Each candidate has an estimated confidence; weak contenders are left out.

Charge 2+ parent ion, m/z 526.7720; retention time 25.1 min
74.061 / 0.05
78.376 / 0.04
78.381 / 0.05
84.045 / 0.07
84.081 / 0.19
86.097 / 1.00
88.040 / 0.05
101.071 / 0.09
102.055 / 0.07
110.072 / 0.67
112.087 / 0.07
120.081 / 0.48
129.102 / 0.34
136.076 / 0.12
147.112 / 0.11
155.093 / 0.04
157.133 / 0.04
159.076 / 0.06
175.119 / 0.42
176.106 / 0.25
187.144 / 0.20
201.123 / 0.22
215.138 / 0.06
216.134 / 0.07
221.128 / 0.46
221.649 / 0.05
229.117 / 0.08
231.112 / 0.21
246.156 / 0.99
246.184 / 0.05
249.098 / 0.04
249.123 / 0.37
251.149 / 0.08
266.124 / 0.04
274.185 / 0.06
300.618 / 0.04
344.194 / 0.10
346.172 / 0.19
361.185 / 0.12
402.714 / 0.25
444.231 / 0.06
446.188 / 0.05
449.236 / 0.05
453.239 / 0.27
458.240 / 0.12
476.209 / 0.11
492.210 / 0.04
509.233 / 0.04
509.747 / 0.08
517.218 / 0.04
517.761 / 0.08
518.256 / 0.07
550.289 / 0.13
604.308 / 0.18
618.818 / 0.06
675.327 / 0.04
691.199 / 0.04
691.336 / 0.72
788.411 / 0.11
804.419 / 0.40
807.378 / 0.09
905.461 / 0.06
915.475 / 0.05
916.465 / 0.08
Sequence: FNQTLSTNK
Confidence: speculative, 35%
Annotation:
74.06: immonium T
84.05: immonium Q-NH3
84.08: immonium K-NH3
86.10: immonium L/I
101.07: immonium Q
120.08: immonium F
129.10: y(1)-H2O
147.11: y(1)
344.19: y(3)-H2O
444.23: y(8)-H2O++
449.24: y(4)
453.24: y(8)++
517.76: precursor-H2O++
518.26: precursor-NH3++
604.31: b(5)
691.34: b(6)
905.46: y(8)

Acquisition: The sample was sourced from Homo sapiens. Sample conditions: strain: HEK293; material: cell lysate; extract: GFP-Trap affinity pull-down. Enzymatic digestion was performed using trypsin. Tandem mass spectra were obtained on Q Exactive HF-X by means of HCD fragmentation.